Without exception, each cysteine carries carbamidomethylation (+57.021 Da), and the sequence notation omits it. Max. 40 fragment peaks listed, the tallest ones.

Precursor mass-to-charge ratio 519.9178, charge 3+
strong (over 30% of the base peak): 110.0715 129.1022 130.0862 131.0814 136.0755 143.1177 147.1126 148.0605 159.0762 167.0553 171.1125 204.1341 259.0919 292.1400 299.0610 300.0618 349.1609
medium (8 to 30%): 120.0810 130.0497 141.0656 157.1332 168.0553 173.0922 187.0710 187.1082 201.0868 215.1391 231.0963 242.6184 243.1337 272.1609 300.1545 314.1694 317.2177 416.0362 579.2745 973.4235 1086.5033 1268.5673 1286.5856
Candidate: TGLEAISNHKETEE, highly likely
Modified residues: none; Formula: C64H104N18O27; Monoisotopic mass: 1556.7318 Da; Mass error: -0.2 ppm; Matched intensity: 33%; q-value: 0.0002; From protein: SPARC-like protein 1 (SPARCL1, Q14515); Observed mass: 1556.732 Da; Residues the ladder does not order: T1-G2, S7-E13
Ion assignments: 110.0715 [H immonium]; 130.0497 [y1-H2O]; 131.0814 [a2]; 141.0656 [b2-H2O]; 148.0605 [y1]; 159.0762 [b2]; 259.0919 [y2-H2O]; 272.1609 [b3]; 300.1545 [internal GLE]; 314.1694 [internal LEA]; 579.2745 [y10(2+)]; 973.4235 [y8]; 1086.5033 [y9]; 1268.5673 [y11-H2O]; 1286.5856 [y11]

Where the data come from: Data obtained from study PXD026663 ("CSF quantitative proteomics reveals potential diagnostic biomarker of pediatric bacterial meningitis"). The sample was obtained from Homo sapiens. Conditions of this sample: material: cerebrospinal fluid. Digestion protease: trypsin. Instrument = Q Exactive. Charge deconvolution was applied to those fragments whose charge was readable.